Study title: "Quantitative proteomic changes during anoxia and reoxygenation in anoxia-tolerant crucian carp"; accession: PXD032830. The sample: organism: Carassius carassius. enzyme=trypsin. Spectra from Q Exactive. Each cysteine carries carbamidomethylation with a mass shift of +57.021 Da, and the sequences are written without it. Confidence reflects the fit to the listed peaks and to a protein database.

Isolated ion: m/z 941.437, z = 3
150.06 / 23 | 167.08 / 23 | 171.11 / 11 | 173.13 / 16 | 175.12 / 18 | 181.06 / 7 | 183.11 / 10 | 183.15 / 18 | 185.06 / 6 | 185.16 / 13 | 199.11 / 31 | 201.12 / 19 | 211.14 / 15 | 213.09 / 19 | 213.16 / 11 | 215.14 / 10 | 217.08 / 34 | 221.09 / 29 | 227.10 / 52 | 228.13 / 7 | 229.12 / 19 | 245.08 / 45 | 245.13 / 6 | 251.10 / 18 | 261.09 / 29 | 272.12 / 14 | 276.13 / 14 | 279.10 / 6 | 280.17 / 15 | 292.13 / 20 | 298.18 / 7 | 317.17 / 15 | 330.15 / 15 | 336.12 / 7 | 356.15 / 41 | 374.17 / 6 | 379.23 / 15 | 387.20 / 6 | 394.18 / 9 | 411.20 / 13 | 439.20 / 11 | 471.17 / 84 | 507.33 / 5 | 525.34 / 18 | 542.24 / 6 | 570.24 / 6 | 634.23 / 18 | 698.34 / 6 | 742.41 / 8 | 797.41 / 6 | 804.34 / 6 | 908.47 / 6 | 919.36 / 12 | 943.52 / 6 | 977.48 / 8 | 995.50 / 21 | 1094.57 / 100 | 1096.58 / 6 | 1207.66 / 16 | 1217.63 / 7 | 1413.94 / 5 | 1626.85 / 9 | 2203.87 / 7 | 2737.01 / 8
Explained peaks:
- 150.06: y1
- 279.10: y2
- 221.09: b2
- 292.13: b3
- 439.20: b4
- 570.24: b5
- 698.34: b6
- 908.47: b8
- 995.50: b9
- 1094.57: b10
- 1207.66: b11
- 261.09: y2-H2O
- 977.48: b9-H2O
- 411.20: a4
- 542.24: a5
- 272.12: internal VGD
- 276.13: internal GAF
- 280.17: internal PLS-H2O
- 298.18: internal PLS
- 336.12: internal DYG
- 356.15: internal PEE
- 374.17: internal FPE
- 471.17: internal PEED
- 634.23: internal PEEDY
Interpretation: YGAFMKPLSVIVGDFPEEDYGLDEM (prob. 90%)
Molecular formula: C129H188N26O41S2
Matched intensity: 47%
Bonds covered: 11 of 24
Observed mass: 2821.289 Da